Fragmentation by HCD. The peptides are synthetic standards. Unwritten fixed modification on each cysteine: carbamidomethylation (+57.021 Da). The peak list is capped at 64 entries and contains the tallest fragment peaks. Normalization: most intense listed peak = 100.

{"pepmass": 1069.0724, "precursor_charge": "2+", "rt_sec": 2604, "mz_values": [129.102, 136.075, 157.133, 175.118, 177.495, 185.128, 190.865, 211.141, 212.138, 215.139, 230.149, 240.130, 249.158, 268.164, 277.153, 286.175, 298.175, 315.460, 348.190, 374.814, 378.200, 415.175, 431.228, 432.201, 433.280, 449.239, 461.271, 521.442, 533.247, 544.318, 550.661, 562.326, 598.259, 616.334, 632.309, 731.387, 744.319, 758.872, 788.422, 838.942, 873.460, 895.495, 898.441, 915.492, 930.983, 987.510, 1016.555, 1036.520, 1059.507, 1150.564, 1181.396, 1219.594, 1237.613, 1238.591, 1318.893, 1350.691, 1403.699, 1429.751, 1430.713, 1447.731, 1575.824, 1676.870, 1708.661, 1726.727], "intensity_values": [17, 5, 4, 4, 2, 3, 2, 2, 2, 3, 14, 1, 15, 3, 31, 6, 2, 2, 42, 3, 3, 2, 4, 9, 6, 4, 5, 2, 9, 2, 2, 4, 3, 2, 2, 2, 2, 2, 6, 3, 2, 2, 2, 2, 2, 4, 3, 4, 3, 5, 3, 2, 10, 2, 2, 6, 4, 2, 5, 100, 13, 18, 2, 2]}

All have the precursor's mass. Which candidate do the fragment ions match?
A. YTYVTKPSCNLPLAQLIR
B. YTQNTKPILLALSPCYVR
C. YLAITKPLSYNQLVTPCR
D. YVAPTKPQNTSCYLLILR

The answer is C. For the b and y ions, the match counts are 1 for A, 1 for B, 19 for C and 2 for D.

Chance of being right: 0.99
Marked peaks: immonium Y at 136.075, internal LA-CO at 157.133, y1+ at 175.118, internal LA at 185.128, internal TK-H2O at 212.138, internal IT at 215.139, internal TK at 230.149, a2+ at 249.158, internal AIT-H2O at 268.164, b2+ at 277.153, internal AIT at 286.175, internal PLS at 298.175, b3+ at 348.190, y3-NH3+ at 415.175, y3+ at 432.201, a4+ at 433.280, b4+ at 461.271, y4+ at 533.247, b5-H2O+ at 544.318, b5+ at 562.326, y5+ at 632.309, y13++ at 788.422, y14++ at 838.942, y7+ at 873.460, y15++ at 895.495, y8+ at 987.510, y9+ at 1150.564, y10-H2O+ at 1219.594, y10+ at 1237.613, y11+ at 1350.691, y12-NH3+ at 1430.713, y12+ at 1447.731, y13+ at 1575.824, y14+ at 1676.870